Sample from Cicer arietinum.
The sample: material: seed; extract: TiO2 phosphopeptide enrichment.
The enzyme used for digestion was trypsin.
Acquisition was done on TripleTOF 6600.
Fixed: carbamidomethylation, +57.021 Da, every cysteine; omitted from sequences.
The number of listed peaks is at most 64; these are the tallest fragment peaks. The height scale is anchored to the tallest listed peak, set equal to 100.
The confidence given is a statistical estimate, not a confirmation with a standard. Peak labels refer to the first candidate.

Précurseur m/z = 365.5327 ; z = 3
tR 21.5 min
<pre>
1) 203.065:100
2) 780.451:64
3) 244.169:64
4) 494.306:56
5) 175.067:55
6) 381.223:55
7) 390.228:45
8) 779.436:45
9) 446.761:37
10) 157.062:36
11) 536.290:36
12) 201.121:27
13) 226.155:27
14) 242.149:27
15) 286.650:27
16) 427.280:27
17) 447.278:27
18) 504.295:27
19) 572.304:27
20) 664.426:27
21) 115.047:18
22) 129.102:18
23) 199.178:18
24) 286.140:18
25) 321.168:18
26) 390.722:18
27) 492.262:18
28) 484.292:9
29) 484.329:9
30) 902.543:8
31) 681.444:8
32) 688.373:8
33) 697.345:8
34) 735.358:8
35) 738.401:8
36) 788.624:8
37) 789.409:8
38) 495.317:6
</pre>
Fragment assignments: [(244.169, "y2"), (381.223, "y3"), (494.306, "y4"), (664.426, "y6"), (779.436, "y7"), (390.228, "y7^2"), (446.761, "y8^2"), (203.065, "b2"), (129.102, "y1-18"), (226.155, "y2-18"), (286.140, "LDG internal")]
Peptide: SDLDGLIHPK (very high)
Formula: C48H79N13O16
Theoretical neutral mass: 1093.5768 Da
Precursor error: -0.5 ppm
Share of listed intensity explained: 47%
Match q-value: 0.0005
Protein: Pectinesterase (LOC101510950, A0A1S3EB87)
Position in protein: 410-419
Protein's organism: Cicer arietinum
Observed mass: 1093.576 Da